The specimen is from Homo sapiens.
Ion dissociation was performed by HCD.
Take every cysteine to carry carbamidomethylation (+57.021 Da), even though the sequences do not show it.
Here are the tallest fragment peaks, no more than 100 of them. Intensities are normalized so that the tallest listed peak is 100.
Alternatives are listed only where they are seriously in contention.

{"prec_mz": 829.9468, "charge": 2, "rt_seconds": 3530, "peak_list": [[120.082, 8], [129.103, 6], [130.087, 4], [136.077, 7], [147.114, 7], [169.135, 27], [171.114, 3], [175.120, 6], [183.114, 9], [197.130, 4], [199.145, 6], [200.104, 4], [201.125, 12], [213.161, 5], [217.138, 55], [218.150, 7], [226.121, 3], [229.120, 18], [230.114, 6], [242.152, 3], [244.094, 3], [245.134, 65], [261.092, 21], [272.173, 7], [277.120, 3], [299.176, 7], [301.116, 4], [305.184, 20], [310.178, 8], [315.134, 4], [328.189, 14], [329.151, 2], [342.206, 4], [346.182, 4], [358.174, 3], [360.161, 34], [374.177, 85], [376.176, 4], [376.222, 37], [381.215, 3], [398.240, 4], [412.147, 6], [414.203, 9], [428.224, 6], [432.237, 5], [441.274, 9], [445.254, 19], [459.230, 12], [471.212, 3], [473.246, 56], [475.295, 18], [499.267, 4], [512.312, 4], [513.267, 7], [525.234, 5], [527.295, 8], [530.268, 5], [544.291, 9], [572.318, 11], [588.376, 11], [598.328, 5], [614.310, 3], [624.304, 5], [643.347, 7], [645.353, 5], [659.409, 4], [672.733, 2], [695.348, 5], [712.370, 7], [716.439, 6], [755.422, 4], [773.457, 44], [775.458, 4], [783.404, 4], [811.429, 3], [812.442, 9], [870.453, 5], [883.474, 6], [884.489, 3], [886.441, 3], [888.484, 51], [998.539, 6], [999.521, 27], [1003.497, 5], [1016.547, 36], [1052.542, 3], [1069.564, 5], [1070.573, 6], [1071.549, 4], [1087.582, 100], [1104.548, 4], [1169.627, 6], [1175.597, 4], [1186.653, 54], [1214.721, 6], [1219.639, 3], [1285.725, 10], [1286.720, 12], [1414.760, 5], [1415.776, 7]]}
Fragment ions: y1 +K 147.11; y2 +A 218.15; y3 +S 305.18; y4 +A 376.22; y5 +V 475.30; y6 +L 588.38; y7 +A 659.41; y8 +G 716.44; y9 +G 773.46; y10 +D 888.48; y11 +Q 1016.55; y12 +A 1087.58; y12++ 544.29; y13 +V 1186.65; y14 +V 1285.73; y15 +E 1414.76; b2 +LM 245.13; b3 +E 374.18; b4 +V 473.25; b5 +V 572.32; b6 +A 643.35; b8 +QD 886.44; y1-H2O 129.10; y1-NH3 130.09; y2-NH3 201.13; y11-H2O 998.54; y11-NH3 999.52; y12-H2O 1069.56; y13-NH3 1169.63; a2 217.14; a3 346.18; a4 445.25; int. VA 171.11; int. VV 199.15; int. AQ 200.10; int. LV 213.16; int. EV 229.12; int. ASA 230.11; int. GAL 242.15; int. QD 244.09; int. ME 261.09; int. VAQ 299.18; int. QDG 301.12; int. EVV-H2O 310.18; int. AQD 315.13; int. EVV 328.19; int. MEV 360.16; int. VVAQ 398.24; int. VAQD 414.20; int. MEVV 459.23; y12-H2O M+1 1070.57; y14 M+1 1286.72; y15 M+1 1415.78
Ranking:
1. LMEVVAQDGGALVASAK: confident
PTMs: none
Elemental formula: C71H123N19O24S
Theoretical neutral mass: 1657.8709 Da
Precursor error: +4.9 ppm
Protein: Protocadherin gamma-A5 (PCDHGA5, Q9Y5G8)
Protein positions: 316-332
Species: Homo sapiens
Neutral mass: 1657.879 Da
Residues whose order the peaks leave open: L1-M2